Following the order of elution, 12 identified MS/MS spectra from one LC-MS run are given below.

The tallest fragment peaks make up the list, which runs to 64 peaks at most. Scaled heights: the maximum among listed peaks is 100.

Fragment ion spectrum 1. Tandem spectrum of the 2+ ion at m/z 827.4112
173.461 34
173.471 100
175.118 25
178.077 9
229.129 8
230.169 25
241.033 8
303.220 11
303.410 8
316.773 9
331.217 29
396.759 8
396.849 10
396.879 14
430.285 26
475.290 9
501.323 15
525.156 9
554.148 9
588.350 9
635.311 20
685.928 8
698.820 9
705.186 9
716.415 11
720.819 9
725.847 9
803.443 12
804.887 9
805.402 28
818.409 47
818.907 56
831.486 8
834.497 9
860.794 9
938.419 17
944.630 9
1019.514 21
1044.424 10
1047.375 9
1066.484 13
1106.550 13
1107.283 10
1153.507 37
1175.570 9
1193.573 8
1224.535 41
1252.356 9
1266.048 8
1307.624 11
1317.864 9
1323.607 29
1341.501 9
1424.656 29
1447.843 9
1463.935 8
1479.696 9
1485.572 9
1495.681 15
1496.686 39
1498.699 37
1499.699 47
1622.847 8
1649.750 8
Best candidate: (tmt)-TVASQSSESSNTAR (confidence 99%)
Explained peaks: {"y1": 175.118, "y6": 635.311, "y9": 938.419, "y10": 1066.484, "y11": 1153.507, "y12": 1224.535, "y13": 1323.607, "b1": 331.217, "b2": 430.285, "b3": 501.323, "b4": 588.350, "b5": 716.415, "b6": 803.443, "b8": 1019.514, "b9": 1106.550, "b10": 1193.573, "b11": 1307.624, "b13": 1479.696, "y2-NH3": 229.129, "b10-H2O": 1175.570, "a1": 303.220, "prec-H2O++": 818.409, "prec-NH3++": 818.907, "tag ion": 230.169}

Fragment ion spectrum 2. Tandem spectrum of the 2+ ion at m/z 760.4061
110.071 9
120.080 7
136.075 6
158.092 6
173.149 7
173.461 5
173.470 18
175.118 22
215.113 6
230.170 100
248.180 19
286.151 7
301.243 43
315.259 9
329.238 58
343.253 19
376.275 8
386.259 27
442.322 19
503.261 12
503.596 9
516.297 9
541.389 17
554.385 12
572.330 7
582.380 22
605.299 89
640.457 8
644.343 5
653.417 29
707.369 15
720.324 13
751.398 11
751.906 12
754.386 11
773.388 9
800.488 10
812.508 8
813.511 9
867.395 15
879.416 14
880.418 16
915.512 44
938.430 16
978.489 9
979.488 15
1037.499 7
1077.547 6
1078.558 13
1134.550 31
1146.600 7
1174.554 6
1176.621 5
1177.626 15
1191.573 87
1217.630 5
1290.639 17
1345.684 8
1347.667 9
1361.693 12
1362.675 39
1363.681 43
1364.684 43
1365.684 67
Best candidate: (tmt)-VGPVAFDSGSAAGR (confidence 99%)
Explained peaks: {"y1": 175.118, "y7": 605.299, "y8": 720.324, "y9": 867.395, "y10": 938.430, "y11": 1037.499, "y12": 1134.550, "y13": 1191.573, "b1": 329.238, "b2": 386.259, "b4": 582.380, "b5": 653.417, "b6": 800.488, "b7": 915.512, "b10": 1146.600, "b11": 1217.630, "b13": 1345.684, "y1-NH3": 158.092, "y2-NH3": 215.113, "y3-NH3": 286.151, "y13-NH3": 1174.554, "a1": 301.243, "a4": 554.385, "prec-H2O++": 751.398, "imm F": 120.080, "tag ion": 230.170}
Probable co-eluting peptide: (tmt)-IVVVGDGGC(cam)GK(tmt)/2 at m/z 759.94, with y1 376.275, b2 442.322, b3 541.389, b4 640.457, y5 707.369, b6 812.508, y7 879.416, y8 978.489, y9 1077.547, y10 1176.621

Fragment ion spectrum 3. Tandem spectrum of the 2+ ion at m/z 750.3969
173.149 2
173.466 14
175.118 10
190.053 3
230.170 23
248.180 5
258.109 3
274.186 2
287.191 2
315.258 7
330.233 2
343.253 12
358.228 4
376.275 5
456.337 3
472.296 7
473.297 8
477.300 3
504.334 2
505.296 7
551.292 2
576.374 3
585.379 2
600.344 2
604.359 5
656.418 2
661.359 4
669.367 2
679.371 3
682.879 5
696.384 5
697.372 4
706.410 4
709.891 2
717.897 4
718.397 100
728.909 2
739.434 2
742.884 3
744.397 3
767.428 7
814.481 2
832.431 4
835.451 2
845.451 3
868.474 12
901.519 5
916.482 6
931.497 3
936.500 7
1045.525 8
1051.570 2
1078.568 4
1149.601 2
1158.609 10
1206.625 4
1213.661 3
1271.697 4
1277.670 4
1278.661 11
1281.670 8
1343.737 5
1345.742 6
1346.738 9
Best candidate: (tmt)-GAFVYTPNM(ox)VR (confidence 90%)
Explained peaks: {"y1": 175.118, "y2": 274.186, "b1": 287.191, "b2": 358.228, "b3": 505.296, "b4": 604.359, "b5": 767.428, "b6": 868.474, "y6-CH4SO": 669.367, "y7-CH4SO": 832.431, "y8-CH4SO": 931.497, "y9-CH4SO": 1078.568, "y10-CH4SO": 1149.601, "a2": 330.233, "a3": 477.300, "a5": 739.434, "prec-CH4SO++": 718.397, "tag ion": 230.170}
Probable co-eluting peptide: (tmt)-LIEATGSPSGAIR/2 at m/z 750.93, with b2 456.337, b3 585.379, y6 600.344, b4 656.418, y8 744.397, b6 814.481, y9 845.451, b7 901.519, y10 916.482, y11 1045.525, y12 1158.609, b11 1213.661

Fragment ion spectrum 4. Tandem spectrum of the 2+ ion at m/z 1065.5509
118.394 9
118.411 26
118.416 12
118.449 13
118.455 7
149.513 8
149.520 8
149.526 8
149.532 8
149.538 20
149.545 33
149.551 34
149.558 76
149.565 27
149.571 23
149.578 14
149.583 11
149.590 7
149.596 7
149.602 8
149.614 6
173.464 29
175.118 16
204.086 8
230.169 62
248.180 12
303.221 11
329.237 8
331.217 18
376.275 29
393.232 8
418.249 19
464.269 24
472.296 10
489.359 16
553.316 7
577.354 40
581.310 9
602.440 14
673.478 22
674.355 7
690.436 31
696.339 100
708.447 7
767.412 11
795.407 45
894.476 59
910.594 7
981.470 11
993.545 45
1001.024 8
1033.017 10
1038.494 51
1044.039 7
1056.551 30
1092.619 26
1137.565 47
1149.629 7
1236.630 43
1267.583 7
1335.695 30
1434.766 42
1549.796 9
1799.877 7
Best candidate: (tmt)-TSYDVVVVGSGYGGGVAASR (confidence 99%)
Explained peaks: {"y1": 175.118, "y8": 674.355, "y11": 981.470, "y12": 1038.494, "y13": 1137.565, "y14": 1236.630, "y15": 1335.695, "y16": 1434.766, "y17": 1549.796, "y19": 1799.877, "b1": 331.217, "b2": 418.249, "b3": 581.310, "b4": 696.339, "b5": 795.407, "b6": 894.476, "b7": 993.545, "b8": 1092.619, "b9": 1149.629, "a1": 303.221, "a3": 553.316, "a5": 767.412, "prec-H2O++": 1056.551, "tag ion": 230.169}

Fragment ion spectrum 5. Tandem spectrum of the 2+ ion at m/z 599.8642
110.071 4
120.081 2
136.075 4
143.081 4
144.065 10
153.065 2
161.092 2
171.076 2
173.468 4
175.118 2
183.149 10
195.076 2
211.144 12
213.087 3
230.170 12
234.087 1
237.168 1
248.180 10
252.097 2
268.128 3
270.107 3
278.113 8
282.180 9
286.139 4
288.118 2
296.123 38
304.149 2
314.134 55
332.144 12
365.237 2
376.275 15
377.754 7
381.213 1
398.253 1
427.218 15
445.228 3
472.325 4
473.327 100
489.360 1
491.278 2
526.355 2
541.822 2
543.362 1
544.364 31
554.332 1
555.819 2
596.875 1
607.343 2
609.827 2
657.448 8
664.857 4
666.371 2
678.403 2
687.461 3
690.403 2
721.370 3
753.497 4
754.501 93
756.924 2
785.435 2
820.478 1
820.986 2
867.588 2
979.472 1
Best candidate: (ac)-TSTLPLAPK(tmt) (confidence 99%)
Explained peaks: {"y1": 376.275, "y2": 473.327, "y3": 544.364, "y4": 657.448, "y5": 754.501, "y5++": 377.754, "y6": 867.588, "b1": 144.065, "b3": 332.144, "b4": 445.228, "y3-H2O": 526.355, "b2-H2O": 213.087, "b3-H2O": 314.134, "b4-H2O": 427.218, "a3": 304.149, "int LP-CO": 183.149, "int LP": 211.144, "int PLA": 282.180, "tag ion": 230.170}

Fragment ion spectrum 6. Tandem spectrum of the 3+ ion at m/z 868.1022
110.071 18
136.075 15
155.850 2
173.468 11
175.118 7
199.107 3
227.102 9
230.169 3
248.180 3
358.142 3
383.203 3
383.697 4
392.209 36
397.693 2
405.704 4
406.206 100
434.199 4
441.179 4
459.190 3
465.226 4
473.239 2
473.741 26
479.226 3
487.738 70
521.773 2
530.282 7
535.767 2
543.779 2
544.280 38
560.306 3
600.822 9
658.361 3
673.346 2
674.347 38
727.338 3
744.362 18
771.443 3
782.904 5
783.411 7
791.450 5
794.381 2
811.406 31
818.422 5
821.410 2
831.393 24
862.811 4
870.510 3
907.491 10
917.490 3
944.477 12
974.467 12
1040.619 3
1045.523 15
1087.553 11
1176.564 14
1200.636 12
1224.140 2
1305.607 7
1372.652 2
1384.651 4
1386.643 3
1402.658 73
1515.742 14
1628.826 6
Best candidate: (tmt)-VC(cam)ANHYILPEMTLSPNVGSDR (confidence 99%)
Explained peaks: {"y1": 175.118, "y4": 434.199, "y7": 744.362, "y8": 831.393, "y9": 944.477, "y10": 1045.523, "y11": 1176.564, "y12": 1305.607, "y13": 1402.658, "y14": 1515.742, "y15": 1628.826, "b3": 560.306, "b4": 674.347, "b5": 811.406, "b5++": 406.206, "b6": 974.467, "b6++": 487.738, "b7": 1087.553, "b7++": 544.280, "b8": 1200.636, "b8++": 600.822, "y7-NH3": 727.338, "y13-H2O": 1384.651, "b5-NH3": 794.381, "b5-NH3++": 397.693, "b6-NH3++": 479.226, "b7-NH3++": 535.767, "a5": 783.411, "int PE-CO": 199.107, "int PE": 227.102, "int PEM": 358.142, "int PEMT": 459.190, "imm H": 110.071, "imm Y": 136.075, "tag ion": 230.169}

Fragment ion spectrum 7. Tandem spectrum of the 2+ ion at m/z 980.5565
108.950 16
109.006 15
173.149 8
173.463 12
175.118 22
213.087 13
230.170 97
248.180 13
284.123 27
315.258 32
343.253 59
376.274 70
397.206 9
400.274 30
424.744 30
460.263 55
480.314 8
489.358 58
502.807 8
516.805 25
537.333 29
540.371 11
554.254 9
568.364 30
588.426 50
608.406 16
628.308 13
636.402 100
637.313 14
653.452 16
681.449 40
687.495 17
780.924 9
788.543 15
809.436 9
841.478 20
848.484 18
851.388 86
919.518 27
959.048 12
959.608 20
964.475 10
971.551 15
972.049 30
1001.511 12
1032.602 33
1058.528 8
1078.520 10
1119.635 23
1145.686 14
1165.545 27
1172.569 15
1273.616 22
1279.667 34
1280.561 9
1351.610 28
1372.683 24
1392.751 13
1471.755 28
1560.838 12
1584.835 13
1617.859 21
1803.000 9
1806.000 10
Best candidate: (tmt)-LGPALC(cam)C(cam)GNTVVLK(tmt) (confidence 99%)
Explained peaks: {"y1": 376.274, "y2": 489.358, "y3": 588.426, "y4": 687.495, "y5": 788.543, "y7": 959.608, "y8": 1119.635, "y9": 1279.667, "y10": 1392.751, "y12": 1560.838, "y12++": 780.924, "y13": 1617.859, "y13++": 809.436, "b1": 343.253, "b2": 400.274, "b4": 568.364, "b5": 681.449, "b6": 841.478, "b7": 1001.511, "b8": 1058.528, "b9": 1172.569, "b10": 1273.616, "b11": 1372.683, "b12": 1471.755, "b13": 1584.835, "a1": 315.258, "a4": 540.371, "a5": 653.452, "prec-H2O++": 971.551, "prec-NH3++": 972.049, "tag ion": 230.170}

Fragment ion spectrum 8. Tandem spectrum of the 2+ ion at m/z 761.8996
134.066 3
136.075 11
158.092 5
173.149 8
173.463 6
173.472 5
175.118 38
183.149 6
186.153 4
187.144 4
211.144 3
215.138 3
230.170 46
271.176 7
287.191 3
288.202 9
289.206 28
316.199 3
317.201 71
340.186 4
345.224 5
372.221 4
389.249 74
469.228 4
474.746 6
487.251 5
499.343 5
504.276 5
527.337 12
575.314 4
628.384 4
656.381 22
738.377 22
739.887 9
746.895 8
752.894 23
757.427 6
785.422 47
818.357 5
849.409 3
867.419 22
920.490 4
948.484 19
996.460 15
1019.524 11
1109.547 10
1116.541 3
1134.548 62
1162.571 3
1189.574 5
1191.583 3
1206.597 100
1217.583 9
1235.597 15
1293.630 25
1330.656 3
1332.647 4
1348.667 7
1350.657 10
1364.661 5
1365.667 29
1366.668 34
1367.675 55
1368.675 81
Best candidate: (tmt)-SPLEEYADTLR (confidence 99%)
Explained peaks: {"y1": 175.118, "y2": 288.202, "y3": 389.249, "y4": 504.276, "y5": 575.314, "y6": 738.377, "y7": 867.419, "y8": 996.460, "y9": 1109.547, "y10": 1206.597, "b1": 317.201, "b3": 527.337, "b4": 656.381, "b5": 785.422, "b6": 948.484, "b7": 1019.524, "b8": 1134.548, "b9": 1235.597, "y1-NH3": 158.092, "y2-NH3": 271.176, "y3-NH3": 372.221, "y4-NH3": 487.251, "y7-H2O": 849.409, "y10-NH3": 1189.574, "b8-H2O": 1116.541, "b9-H2O": 1217.583, "a1": 289.206, "a3": 499.343, "a4": 628.384, "a5": 757.427, "a6": 920.490, "prec-H2O++": 752.894, "int PL-CO": 183.149, "int TL-CO": 187.144, "int PL": 211.144, "int TL": 215.138, "int PLE": 340.186, "int PLEE": 469.228, "imm Y": 136.075, "tag ion": 230.170}

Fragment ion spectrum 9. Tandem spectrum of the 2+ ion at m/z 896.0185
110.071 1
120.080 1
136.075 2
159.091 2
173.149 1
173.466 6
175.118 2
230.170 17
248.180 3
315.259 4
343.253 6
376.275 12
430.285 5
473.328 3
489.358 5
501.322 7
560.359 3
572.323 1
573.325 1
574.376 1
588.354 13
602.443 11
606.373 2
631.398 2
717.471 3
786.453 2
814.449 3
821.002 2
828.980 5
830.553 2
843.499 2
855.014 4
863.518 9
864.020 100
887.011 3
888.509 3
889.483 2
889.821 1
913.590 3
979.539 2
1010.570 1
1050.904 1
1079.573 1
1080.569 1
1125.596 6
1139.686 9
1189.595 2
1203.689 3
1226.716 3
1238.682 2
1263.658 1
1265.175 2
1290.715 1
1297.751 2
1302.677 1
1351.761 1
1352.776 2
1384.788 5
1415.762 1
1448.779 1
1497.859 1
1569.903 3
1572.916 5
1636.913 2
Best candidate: (tmt)-LSASPEM(ox)LDLLK(tmt) (confidence 99%)
Explained peaks: {"y1": 376.275, "y2": 489.358, "y3": 602.443, "y4": 717.471, "y5": 830.553, "y8": 1203.689, "y9": 1290.715, "y11": 1448.779, "b1": 343.253, "b2": 430.285, "b3": 501.322, "b4": 588.354, "b6": 814.449, "b9": 1189.595, "b10": 1302.677, "b11": 1415.762, "y6-CH4SO": 913.590, "y8-CH4SO": 1139.686, "y9-CH4SO": 1226.716, "y10-CH4SO": 1297.751, "y11-CH4SO": 1384.788, "b8-CH4SO": 1010.570, "b9-CH4SO": 1125.596, "b10-CH4SO": 1238.682, "b11-CH4SO": 1351.761, "a1": 315.259, "a3": 473.328, "a4": 560.359, "a6": 786.453, "prec-CH4SO++": 864.020, "prec-H2O++": 887.011, "tag ion": 230.170, "b11-CH4SO M+1": 1352.776}

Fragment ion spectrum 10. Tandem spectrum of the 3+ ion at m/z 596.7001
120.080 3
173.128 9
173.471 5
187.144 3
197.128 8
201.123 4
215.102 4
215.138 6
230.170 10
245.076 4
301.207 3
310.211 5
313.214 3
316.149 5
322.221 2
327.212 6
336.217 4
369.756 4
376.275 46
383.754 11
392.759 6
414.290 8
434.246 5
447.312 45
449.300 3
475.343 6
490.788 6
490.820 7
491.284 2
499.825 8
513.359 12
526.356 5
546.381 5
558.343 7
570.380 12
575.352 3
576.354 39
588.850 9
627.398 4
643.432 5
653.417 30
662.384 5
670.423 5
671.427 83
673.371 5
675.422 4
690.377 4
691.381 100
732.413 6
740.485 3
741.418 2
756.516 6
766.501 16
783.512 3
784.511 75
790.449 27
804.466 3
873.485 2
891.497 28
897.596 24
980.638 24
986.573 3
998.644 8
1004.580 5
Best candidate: (tmt)-ALVGTILTVDEAK(tmt) (confidence 99%)
Explained peaks: {"y1": 376.275, "y2": 447.312, "y3": 576.354, "y4": 691.381, "y5": 790.449, "y6": 891.497, "y7": 1004.580, "b1": 301.207, "b2": 414.290, "b3": 513.359, "b4": 570.380, "b5": 671.427, "b6": 784.511, "b7": 897.596, "b8": 998.644, "y3-H2O": 558.343, "y4-H2O": 673.371, "y6-H2O": 873.485, "y7-H2O": 986.573, "b5-H2O": 653.417, "b6-H2O": 766.501, "b8-H2O": 980.638, "a5": 643.432, "a6": 756.516, "int TV-CO": 173.128, "int TI-CO": 187.144, "int TI-H2O": 197.128, "int TV": 201.123, "int VD": 215.102, "int TI": 215.138, "int DE": 245.076, "int TVD": 316.149, "tag ion": 230.170}

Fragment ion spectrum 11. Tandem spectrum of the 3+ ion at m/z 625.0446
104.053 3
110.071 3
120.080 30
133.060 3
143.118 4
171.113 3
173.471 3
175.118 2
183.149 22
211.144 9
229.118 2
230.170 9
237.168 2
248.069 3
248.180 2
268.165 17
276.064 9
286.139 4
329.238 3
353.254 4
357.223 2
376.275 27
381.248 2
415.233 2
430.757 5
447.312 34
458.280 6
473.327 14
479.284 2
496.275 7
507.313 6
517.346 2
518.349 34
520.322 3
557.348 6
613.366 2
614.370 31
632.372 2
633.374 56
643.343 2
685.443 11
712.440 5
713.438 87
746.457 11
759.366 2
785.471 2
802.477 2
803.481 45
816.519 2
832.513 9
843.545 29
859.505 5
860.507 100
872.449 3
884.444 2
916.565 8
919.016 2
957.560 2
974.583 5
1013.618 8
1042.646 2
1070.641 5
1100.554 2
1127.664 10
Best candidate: (tmt)-VEVGVFPIGIDAAK(tmt) (confidence 99%)
Explained peaks: {"y1": 376.275, "y2": 447.312, "y3": 518.349, "y4": 633.374, "y5": 746.457, "y6": 803.481, "y7": 916.565, "y8": 1013.618, "y8++": 507.313, "b1": 329.238, "b2": 458.280, "b3": 557.348, "b4": 614.370, "b5": 713.438, "b6": 860.507, "b7": 957.560, "b8": 1070.641, "b9": 1127.664, "y6-H2O": 785.471, "a5": 685.443, "a6": 832.513, "a8": 1042.646, "int IG-CO": 143.118, "int IG": 171.113, "int PI-CO": 183.149, "int PI": 211.144, "int EV": 229.118, "int PIG": 268.165, "int EVG": 286.139, "int PIGI": 381.248, "int FPIG": 415.233, "int PIGID": 496.275, "imm F": 120.080, "tag ion": 230.170}

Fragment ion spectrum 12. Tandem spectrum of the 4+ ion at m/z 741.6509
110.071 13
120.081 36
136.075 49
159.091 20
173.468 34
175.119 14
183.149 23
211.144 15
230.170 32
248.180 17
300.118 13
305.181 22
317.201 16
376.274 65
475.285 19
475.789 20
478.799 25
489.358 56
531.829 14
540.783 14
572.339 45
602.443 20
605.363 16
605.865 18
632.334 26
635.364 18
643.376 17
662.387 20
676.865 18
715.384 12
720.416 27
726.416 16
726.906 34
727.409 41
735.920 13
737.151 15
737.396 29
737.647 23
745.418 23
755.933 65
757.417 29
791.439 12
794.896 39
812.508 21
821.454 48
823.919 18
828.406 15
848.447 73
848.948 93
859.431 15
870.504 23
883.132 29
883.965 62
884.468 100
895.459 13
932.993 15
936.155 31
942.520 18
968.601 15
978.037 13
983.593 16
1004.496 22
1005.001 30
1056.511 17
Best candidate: (tmt)-SPGK(tmt)QPSEVAAMIEAFFGTERPR (confidence 90%)
Explained peaks: {"y1": 175.119, "y6": 715.384, "y9++": 540.783, "y18++": 1004.496, "y22+++": 883.132, "b1": 317.201, "b5++": 478.799, "b8++": 635.364, "b10++": 720.416, "b11++": 755.933, "b12++": 821.454, "b14++": 942.520, "b15++": 978.037, "prec-H2O++++": 737.151, "prec-NH3++++": 737.396, "imm F": 120.081, "tag ion": 230.170, "prec-NH3++++ M+1": 737.647, "y18++ M+1": 1005.001}

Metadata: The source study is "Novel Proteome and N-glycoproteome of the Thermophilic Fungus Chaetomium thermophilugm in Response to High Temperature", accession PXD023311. The sample under study is from Thermochaetoides thermophila. Recorded for this sample: strain: CGMCC 3.17990; material: mycelium; medium: CCM medium; time: 3 days growth; temperature: 30, 50 and 55 °C mixed in one TMT set; fraction: 9. Protease for the digest: trypsin. Run on Q Exactive Plus, fragmented with HCD.